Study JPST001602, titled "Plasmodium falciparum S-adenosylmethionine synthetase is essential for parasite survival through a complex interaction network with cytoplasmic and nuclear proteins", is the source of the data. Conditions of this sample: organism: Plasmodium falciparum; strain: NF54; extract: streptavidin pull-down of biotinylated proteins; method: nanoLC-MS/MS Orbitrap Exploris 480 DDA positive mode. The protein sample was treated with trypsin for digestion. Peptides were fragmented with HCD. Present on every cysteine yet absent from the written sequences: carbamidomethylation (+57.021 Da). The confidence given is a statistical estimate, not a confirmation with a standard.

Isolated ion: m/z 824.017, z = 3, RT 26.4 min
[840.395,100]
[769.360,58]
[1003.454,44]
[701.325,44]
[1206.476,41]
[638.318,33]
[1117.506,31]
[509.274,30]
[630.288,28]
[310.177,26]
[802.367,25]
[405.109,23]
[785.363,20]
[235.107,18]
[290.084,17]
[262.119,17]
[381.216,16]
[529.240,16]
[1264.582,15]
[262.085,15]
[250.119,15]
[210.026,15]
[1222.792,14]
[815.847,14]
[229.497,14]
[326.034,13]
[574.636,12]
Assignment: KNDGNTATCEDFNYAMEQAYK
Estimated confidence: confident, 99%
Also possible: none close
Mods: only the fixed ones | Chemical formula: C103H152N28O39S2 | Calculated monoisotopic mass: 2469.0213 Da | Matched intensity: 84% | Cleavages seen: 13 of 20 | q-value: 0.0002 | Order taken from the database: K1-N5, C9-D11, Y20-K21
Interpreted peaks:
ion	m/z
y7	840.395
y6	769.360
y8	1003.454
b7	701.325
b11	1206.476
y5	638.318
y9	1117.506
y4	509.274
b6	630.288
y2	310.177
b8	802.367
CED internal	405.109
YA internal	235.107
CE internal	290.084
FN internal	262.119
y3	381.216
b5	529.240
y10	1264.582
TC internal	262.085